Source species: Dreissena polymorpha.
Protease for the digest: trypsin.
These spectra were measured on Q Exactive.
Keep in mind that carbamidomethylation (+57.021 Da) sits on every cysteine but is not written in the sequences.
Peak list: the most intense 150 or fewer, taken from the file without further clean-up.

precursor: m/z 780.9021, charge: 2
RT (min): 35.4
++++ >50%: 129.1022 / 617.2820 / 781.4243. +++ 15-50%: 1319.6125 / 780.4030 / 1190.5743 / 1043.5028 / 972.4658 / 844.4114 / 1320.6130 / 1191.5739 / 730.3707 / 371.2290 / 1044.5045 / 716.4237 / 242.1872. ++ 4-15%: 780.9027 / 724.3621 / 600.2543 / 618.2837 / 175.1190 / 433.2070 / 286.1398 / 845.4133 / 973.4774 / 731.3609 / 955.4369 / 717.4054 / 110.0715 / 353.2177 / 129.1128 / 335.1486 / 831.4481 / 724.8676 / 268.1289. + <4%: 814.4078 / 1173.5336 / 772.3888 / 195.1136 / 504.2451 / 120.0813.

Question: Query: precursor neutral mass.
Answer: 1559.790 Da, i.e. (m/z − 1.00728) × 2.

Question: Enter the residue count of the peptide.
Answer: 13 residues.

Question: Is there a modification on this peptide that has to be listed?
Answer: None.

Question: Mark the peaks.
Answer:
| m/z | ion |
|---|---|
| 175.1190 | y_1 |
| 335.1486 | y_2 |
| 617.2820 | y_5 |
| 730.3707 | y_6 |
| 844.4114 | y_7 |
| 972.4658 | y_8 |
| 1043.5028 | y_9 |
| 1190.5743 | y_10 |
| 1319.6125 | y_11 |
| 724.3621 | y_12^2 |
| 242.1872 | b_2 |
| 371.2290 | b_3 |
| 717.4054 | b_6 |
| 831.4481 | b_7 |
| 600.2543 | y_5-NH3 |
| 955.4369 | y_8-NH3 |
| 1173.5336 | y_10-NH3 |
| 353.2177 | b_3-H2O |
| 814.4078 | b_7-NH3 |
| 772.3888 | precursor-NH3^2 |
| 780.9027 | precursor^2 |
| 120.0813 | imm F |
| 129.1128 | imm R |
| 618.2837 | y_5 M+1 |
| 724.8676 | y_12^2 M+1 |
| 845.4133 | y_7 M+1 |
| 973.4774 | y_8 M+1 |
| 1044.5045 | y_9 M+1 |
| 1191.5739 | y_10 M+1 |
| 1320.6130 | y_11 M+1 |

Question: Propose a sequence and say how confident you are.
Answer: IKEFAQNLPANCR
ID confidence: 0.99
Other contenders: nothing close

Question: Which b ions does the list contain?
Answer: b2, b3, b6 and b7.

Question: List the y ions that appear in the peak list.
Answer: y1, y2, y5, y6, y7, y8, y9, y10, y11 and y12.

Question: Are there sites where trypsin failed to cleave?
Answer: After K2; 1 in total.